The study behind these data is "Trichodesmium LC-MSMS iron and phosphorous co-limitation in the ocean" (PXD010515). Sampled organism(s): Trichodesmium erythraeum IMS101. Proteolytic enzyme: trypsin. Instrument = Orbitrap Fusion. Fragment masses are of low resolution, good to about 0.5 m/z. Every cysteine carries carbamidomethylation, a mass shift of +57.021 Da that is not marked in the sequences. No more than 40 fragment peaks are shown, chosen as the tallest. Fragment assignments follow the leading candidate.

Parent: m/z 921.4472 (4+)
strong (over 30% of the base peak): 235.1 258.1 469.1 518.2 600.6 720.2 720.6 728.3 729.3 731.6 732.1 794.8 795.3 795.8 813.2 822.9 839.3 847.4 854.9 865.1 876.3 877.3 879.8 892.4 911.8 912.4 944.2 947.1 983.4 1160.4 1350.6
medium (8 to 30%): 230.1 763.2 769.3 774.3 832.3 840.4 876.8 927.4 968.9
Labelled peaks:
728.3	y6
983.4	b9
794.8	b14²⁺
876.3	b15²⁺ +Y
912.4	b16²⁺ +A
968.9	b17²⁺ +L
518.2	y4 or b4
1350.6	y12 or y23²⁺
729.3	y6+i
Putative IDs: {"DRFVLSAGHGCM[Oxidation]LQYALM[Oxidation]HLTGYDSVPIEEIK": "90%"}
Mods: oxidation on M12 and oxidation on M18 | Formula: C162H252N42O50S3 | Intensity explained: 27% | Bond coverage: 6 of 31 | Protein match: Transketolase (Tery_0450, Q119B5) | Organism: Trichodesmium erythraeum | Stretches of unproven order: D1-H9, G10-Q14, M18-V26, P27-K32